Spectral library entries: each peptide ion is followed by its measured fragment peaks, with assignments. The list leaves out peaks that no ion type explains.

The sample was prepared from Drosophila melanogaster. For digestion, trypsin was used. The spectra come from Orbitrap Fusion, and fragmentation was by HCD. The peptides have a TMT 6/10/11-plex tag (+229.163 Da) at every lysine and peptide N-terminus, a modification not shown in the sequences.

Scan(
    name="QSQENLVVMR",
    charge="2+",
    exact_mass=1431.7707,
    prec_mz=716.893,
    peakList={158.092: (13, "y1-NH3"), 175.119: (74, "y1"), 230.170: (90, "intact tag"), 289.132: (21, "y2-NH3"), 306.159: (14, "y2"), 330.233: (31, "a1"), 358.228: (45, "b1"), 405.227: (13, "y3"), 445.260: (15, "b2"), 573.319: (25, "b3"), 702.361: (35, "b4"), 708.380: (22, "prec-NH3++"), 731.422: (30, "y6"), 816.404: (100, "b5"), 860.466: (14, "y7"), 901.493: (18, "a6"), 929.488: (79, "b6"), 988.524: (13, "y8"), 1028.556: (48, "b7"), 1075.555: (58, "y9"), 1127.625: (18, "b8")}
)
Reliability: very strong